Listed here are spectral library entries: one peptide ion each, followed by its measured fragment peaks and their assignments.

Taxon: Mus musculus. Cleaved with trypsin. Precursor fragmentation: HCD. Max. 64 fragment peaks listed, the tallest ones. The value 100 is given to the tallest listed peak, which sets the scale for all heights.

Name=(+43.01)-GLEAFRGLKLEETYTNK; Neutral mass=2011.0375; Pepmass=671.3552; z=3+
mz	height %	annotation
101.035	5	b1
102.055	14	imm(E)
110.072	8
120.081	14	imm(F)
129.102	100	y1-H2O
130.087	24	y1-NH3
131.118	4
136.076	34	imm(Y)
143.118	25	internal-GL-CO
147.113	25	y1
159.092	5
171.113	13	internal-GL
186.124	13	a2
199.181	22
209.092	7
214.119	26	b2
215.139	11	internal-LE-CO
216.098	5	internal-TN
226.119	23
227.175	11
231.098	5	internal-ET
237.124	9	internal-TY-CO
242.150	6
243.134	14	internal-LE
244.129	11	y2-NH3
261.156	22	y2
265.118	8	internal-TY
342.129	6
343.161	13	b3
345.178	6	y3-NH3
362.204	17	y3
414.197	4	b4
525.267	8	y4
555.826	5	b10-H2O²⁺
556.318	6	b10-NH3²⁺
564.834	4	b10²⁺
602.380	6
626.315	10	y5
673.416	14
674.362	6
739.374	5
755.357	10	y6
775.387	4
802.458	12
816.474	4
826.942	5	y14-NH3²⁺
835.451	6	y14²⁺
835.950	9	y14²⁺ iso1
842.454	6
844.466	8
859.481	10	a8
861.498	4
870.449	6	b8-NH3
884.385	8
887.474	18	b8
891.467	5
899.970	7	y15²⁺
900.472	12	y15²⁺ iso1
904.498	6
915.546	6
972.564	5
997.484	8	y8
998.545	6	b9-NH3
1015.576	6	b9
Chance of being right: 0.90

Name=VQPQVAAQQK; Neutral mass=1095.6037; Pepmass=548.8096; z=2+
mz	height %	annotation
101.071	42	imm(Q)
102.055	18
110.072	100
115.087	29
117.103	64
120.081	17
129.066	8
129.102	85	y1-H2O
130.086	55	y1-NH3
136.076	52
143.118	22
147.113	56	y1
155.082	13
171.113	11
173.129	12
194.081	13
195.088	8
198.124	14
200.103	9
200.140	8	a2
201.124	9
211.108	32	b2-NH3
226.119	74
228.135	39	b2
240.134	10
244.166	9
257.161	9	y2-H2O
258.145	20	y2-NH3
267.109	10
275.171	10	y2
325.186	30	b3
337.151	10
338.716	10
373.208	9
378.142	8
385.220	9	y3-H2O
386.204	13	y3-NH3
396.223	15	internal-PQVA
435.245	16	y8²⁺
462.929	13
464.272	10
467.261	9	internal-PQVAA
474.268	20	y4
484.291	7
497.285	9
514.312	16
540.290	17	parent-NH3²⁺
545.304	36	y5
561.313	21
571.331	17
595.318	9	internal-PQVAAQ
616.848	9
625.360	31
644.372	32	y6
651.357	8
668.384	66
681.406	15
693.889	8
719.465	9
747.463	10
755.403	13	y7-NH3
772.431	9	y7
830.500	18
869.484	49	y8
Chance of being right: 0.99

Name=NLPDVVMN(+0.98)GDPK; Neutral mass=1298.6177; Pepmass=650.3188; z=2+
mz	height %	annotation
101.071	11
102.056	6
103.039	8
104.053	16	imm(M)
110.072	22
120.081	24
129.066	9
129.103	61	y1-H2O
130.087	25	y1-NH3
133.043	11
133.086	4
136.076	11
138.091	3
141.102	10
147.113	41	y1
155.118	19
165.123	3
167.082	8
169.097	6
171.113	3
181.951	7
183.113	21
183.149	6
184.108	3
185.093	10
185.165	5
187.145	7
196.145	13
197.129	17
200.140	84	a2
201.124	5
213.087	45
214.155	17
224.139	6
226.155	12	y2-H2O
228.135	12	b2
234.145	10
242.150	3
244.166	100	y2
246.182	10
258.091	3
284.161	3
288.083	6	internal-N(+0.98)GD
312.156	49	internal-PDV
361.245	3
376.171	3
383.230	8
397.208	3
403.174	4
405.169	11
411.224	22	internal-PDVV
416.213	9	y4
419.123	14	internal-MN(+0.98)GD
448.219	5
466.267	5
518.193	6
531.243	17	y5
542.265	7	internal-PDVVM
662.283	15	y6
761.355	9	y7
829.340	18
860.419	6	y8
975.442	6	y9
1072.500	9	y10
Chance of being right: 0.99